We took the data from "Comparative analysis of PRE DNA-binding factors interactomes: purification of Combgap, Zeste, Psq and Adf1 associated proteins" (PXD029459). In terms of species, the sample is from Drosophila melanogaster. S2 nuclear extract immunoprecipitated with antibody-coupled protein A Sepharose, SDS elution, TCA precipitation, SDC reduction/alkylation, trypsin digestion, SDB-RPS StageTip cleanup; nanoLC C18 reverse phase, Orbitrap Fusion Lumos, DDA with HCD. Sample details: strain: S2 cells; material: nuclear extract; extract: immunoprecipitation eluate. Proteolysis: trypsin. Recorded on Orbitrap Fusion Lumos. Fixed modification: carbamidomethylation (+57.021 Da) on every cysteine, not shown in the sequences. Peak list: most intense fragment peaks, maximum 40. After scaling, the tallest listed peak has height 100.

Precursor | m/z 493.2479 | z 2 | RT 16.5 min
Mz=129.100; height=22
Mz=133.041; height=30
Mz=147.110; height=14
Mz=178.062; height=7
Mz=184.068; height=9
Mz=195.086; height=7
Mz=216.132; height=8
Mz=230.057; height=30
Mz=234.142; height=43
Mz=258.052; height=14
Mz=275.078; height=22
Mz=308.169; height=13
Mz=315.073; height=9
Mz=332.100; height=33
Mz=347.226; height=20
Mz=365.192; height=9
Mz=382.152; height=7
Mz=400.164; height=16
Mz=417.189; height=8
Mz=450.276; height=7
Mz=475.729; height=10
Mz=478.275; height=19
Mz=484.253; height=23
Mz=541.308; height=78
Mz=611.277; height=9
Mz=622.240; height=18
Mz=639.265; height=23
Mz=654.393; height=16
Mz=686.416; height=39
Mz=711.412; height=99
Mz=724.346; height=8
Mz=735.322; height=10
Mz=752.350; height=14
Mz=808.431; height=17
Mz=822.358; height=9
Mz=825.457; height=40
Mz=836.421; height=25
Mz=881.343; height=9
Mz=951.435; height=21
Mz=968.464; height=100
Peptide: CNGIGHISK
Chance of being right: 0.99
Molecular formula: C40H68N14O13S | Precursor error: +0.1 ppm | Share of listed intensity explained: 60% | Protein match: CCHC-type zinc finger nucleic acid binding protein (CNBP, Q8T8R1) | Measured neutral mass: 984.481 Da | Stretches of unproven order: G5-H6
Labelled peaks: [(133.041, "a1"), (147.110, "y1"), (195.086, "int GH"), (216.132, "y2-H2O"), (234.142, "y2"), (258.052, "b2-NH3"), (275.078, "b2"), (308.169, "int IGH"), (315.073, "b3-NH3"), (332.100, "b3"), (347.226, "y3"), (365.192, "int GIGH"), (541.308, "y5"), (622.240, "b6-NH3"), (639.265, "b6"), (654.393, "y6"), (711.412, "y7"), (735.322, "b7-NH3"), (752.350, "b7"), (808.431, "y8-NH3"), (822.358, "b8-NH3"), (825.457, "y8")]